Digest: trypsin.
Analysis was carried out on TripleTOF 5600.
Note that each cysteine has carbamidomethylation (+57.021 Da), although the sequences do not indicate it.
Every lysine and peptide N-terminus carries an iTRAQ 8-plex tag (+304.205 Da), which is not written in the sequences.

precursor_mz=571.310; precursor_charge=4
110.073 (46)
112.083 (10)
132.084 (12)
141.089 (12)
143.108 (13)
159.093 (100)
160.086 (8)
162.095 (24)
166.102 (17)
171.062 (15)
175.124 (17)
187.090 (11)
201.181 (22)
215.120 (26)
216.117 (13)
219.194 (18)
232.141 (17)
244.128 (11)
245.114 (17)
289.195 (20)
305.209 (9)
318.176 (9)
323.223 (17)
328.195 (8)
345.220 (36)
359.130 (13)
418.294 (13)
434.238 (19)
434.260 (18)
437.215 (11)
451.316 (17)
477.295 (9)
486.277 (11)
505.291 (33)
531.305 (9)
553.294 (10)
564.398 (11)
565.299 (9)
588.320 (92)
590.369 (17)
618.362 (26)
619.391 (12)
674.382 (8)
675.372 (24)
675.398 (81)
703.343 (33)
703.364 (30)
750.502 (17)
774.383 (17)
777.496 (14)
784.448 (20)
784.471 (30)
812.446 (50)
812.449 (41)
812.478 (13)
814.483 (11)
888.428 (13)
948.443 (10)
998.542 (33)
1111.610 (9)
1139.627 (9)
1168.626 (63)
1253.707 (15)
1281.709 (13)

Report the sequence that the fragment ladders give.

The uncharged mass of the precursor at m/z 571.310 (4+) is 2281.211 Da.

Take water plus a proton (19.018) as the start and read the y series from the C-terminus:
y2 232.141: +213.123 = tentatively G + R, or N + V, order unknown
y3 345.220: +113.079 = L/I
y4 531.305: +186.085 = W
y5 588.320: +57.015 = G
y6 703.343: +115.023 = D
y7 774.383: +71.040 = A
y8 888.428: +114.045 = N
Whole peptide (MH+) minus the last y ion: 1393.79 = a gap that this step does not resolve

Stepping through the b ions from the N-terminus, beginning from a proton (1.007):
b1 434.260: +433.253 = E with the terminal +304.21
b2 505.291: +71.031 = A
b3 618.362: +113.071 = L/I
b4 675.398: +57.036 = G
b5 812.449: +137.051 = H
b6 998.542: +186.093 = W
b7 1111.610: +113.068 = L/I
b8 1168.626: +57.016 = G
b9 1281.709: +113.083 = L/I

b 1281.709 plus y 888.428 differs from the neutral mass plus two protons by 113.09 = L/I

That gives EALGHWLGLLNADGWL<gap 213.123>; these steps do not settle the rest. Leu and Ile weigh the same, so both are written L.

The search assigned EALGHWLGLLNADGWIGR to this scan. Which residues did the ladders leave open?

213.123 Da is GR, whose residues add up to 213.123.
Its calculated mass is 2281.227 Da, and the precursor gives 2281.211.

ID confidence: 0.99
Fragment assignments: imm H = 110.073; imm W = 159.093; y2 = 232.141; cleaved tag = 305.209; y3-NH3 = 328.195; y3 = 345.220; internal-DGW = 359.130; b1 = 434.260; a2 = 477.295; b2 = 505.291; y4 = 531.305; y5 = 588.320; a3 = 590.369; b3 = 618.362; b4 = 675.398; y6 = 703.343; y7 = 774.383; b5 = 812.449; y8 = 888.428; b6 = 998.542; b7 = 1111.610; b8 = 1168.626; b9 = 1281.709